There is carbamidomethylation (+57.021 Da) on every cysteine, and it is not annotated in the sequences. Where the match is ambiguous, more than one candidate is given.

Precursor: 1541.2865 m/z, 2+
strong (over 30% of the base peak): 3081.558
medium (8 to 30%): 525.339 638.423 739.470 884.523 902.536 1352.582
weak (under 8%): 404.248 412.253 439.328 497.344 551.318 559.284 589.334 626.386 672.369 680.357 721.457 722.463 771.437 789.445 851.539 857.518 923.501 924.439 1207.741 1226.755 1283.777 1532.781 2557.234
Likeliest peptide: AQILVLTYPLIGNYGIPSDEEDEFGLSK
Confidence: good
Elemental formula: C141H217N31O46; Error: -0.3 ppm; Matched intensity: 88%; Bonds covered: 8 of 27; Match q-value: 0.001; Protein's organism: Mus musculus; Precursor neutral mass: 3080.558 Da
Fragment annotation:
* 3081.56 = p
* 884.52 = b8-H2O
* 902.54 = b8
* 739.47 = b7
* 1352.58 = y12
* 525.34 = b5
* 638.42 = b6
* 404.25 = y4
* 680.36 = y6
* 551.32 = y5
* 721.46 = b7-H2O
* 1532.78 = p-NH3²⁺
* 2557.23 = y23
* 1207.74 = b11-H2O
* 497.34 = a5
* 439.33 = internal-ILVL

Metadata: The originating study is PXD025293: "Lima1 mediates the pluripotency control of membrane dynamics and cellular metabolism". Organism: Mus musculus. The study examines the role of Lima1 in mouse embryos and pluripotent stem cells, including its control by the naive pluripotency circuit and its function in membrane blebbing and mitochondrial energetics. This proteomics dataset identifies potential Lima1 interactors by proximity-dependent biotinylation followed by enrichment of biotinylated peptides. Recorded for this sample: treatment: proximity-dependent biotinylation of Lima1 interactors; extract: anti-biotin antibody enrichment of biotinylated peptides. Digested with trypsin. Acquisition was done on timsTOF Pro. Fragments with a clear isotope pattern were recalculated as singly charged ions.